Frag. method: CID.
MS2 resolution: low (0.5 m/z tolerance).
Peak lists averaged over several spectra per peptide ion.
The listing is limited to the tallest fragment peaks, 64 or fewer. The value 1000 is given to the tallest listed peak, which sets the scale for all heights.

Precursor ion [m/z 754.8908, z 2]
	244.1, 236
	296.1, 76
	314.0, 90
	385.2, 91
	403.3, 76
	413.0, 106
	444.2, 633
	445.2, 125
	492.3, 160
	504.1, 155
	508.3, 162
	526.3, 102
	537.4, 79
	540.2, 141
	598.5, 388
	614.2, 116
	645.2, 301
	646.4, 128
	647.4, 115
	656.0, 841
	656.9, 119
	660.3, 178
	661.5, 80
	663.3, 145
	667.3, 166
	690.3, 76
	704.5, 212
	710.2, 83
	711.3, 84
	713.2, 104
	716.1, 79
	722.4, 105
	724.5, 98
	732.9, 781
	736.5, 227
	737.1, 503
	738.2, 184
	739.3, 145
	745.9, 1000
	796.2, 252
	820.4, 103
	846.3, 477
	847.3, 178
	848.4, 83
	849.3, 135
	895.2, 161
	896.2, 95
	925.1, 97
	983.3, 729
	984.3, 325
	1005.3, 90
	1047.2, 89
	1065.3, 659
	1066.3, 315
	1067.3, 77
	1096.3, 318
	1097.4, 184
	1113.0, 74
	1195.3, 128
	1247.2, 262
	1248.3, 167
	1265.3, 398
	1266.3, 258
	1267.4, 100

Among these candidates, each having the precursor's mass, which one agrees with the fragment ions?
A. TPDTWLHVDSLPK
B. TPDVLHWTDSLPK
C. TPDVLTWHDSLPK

Best fit: B

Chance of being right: 99%
Annotated peaks:
  244.1 y2
  296.1 b3-H2O
  314.0 b3
  385.2 a4
  413.0 b4
  444.2 y4
  445.2 y4 M+1
  492.3 y8++
  508.3 b5-H2O
  526.3 b5
  598.5 y10++
  645.2 b6-H2O
  656.0 y11++
  660.3 y6
  663.3 b6
  704.5 y12++
  745.9 prec-H2O++
  846.3 y7
  847.3 y7 M+1
  849.3 b7
  983.3 y8
  984.3 y8 M+1
  1047.2 b9-H2O
  1065.3 b9
  1066.3 b9 M+1
  1096.3 y9
  1097.4 y9 M+1
  1195.3 y10
  1265.3 b11
  1266.3 b11 M+1